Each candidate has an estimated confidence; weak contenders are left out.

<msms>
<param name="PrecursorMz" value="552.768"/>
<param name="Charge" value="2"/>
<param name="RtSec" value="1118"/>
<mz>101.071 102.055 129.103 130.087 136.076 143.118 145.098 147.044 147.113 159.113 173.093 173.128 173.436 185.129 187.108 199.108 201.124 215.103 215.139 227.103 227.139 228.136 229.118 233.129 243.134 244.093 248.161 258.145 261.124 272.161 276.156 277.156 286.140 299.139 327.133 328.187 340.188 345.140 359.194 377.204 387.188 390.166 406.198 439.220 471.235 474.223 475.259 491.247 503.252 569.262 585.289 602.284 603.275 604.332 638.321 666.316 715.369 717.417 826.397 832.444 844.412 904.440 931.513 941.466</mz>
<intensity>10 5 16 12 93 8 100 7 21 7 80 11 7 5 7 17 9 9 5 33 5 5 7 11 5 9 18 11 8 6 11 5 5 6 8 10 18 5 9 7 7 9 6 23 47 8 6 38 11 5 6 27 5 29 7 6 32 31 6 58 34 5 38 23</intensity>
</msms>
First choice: YPEIYYEK
Confidence: 99%
Could also be: -
Matched intensity: 41%
Backbone bonds with an ion: 7 of 7
Organism: Arabidopsis thaliana
Peak labels:
immonium E 102.055
y1-18 129.103
y1-17 130.087
immonium Y 136.076
y1 147.113
a2 233.129
y2-18 258.145
b2 261.124
y2 276.156
internal-PEI 340.188
b3 390.166
internal-EIY 406.198
y3 439.220
y7^2+ 471.235
a4 475.259
b4 503.252
internal-EIYY 569.262
y4 602.284
a5 638.321
b5 666.316
y5 715.369
y6-18 826.397
y6 844.412
y7 941.466

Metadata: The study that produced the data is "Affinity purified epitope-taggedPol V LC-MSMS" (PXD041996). The sample derives from Arabidopsis thaliana. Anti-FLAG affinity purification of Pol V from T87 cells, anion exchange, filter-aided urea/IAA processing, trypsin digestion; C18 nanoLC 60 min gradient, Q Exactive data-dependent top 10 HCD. Proteolysis: trypsin. Spectra were recorded on Q Exactive using HCD fragmentation.